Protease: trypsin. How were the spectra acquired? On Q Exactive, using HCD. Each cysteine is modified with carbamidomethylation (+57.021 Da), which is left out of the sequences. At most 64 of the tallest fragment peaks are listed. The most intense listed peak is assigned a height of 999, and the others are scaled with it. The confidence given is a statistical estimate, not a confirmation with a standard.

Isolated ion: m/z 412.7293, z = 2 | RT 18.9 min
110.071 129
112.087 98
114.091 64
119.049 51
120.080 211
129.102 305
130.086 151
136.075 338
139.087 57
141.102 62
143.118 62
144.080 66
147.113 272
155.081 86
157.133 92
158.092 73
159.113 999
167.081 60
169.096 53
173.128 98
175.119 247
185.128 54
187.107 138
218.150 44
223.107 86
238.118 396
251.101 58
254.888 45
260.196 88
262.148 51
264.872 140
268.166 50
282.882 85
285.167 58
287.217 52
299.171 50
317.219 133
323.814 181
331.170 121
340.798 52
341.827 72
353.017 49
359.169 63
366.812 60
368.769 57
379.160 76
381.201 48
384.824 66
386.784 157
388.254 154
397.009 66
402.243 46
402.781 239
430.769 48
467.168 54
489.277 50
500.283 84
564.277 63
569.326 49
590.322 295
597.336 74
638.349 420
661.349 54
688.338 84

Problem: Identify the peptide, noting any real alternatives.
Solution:
#1 SVSYAGLK 99%

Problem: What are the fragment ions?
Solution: [(147.113, "y1"), (260.196, "y2"), (317.219, "y3"), (388.254, "y4"), (638.349, "y6"), (187.107, "b2"), (129.102, "y1-H2O"), (130.086, "y1-NH3"), (169.096, "b2-H2O"), (159.113, "a2"), (379.160, "SYAG internal"), (136.075, "immonium Y")]

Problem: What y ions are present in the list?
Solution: y1, y2, y3, y4 and y6.

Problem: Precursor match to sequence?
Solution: The deviation from the calculated m/z of 412.7293 is +0.1 ppm.

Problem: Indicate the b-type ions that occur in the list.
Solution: b2.

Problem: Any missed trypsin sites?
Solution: The peptide contains none.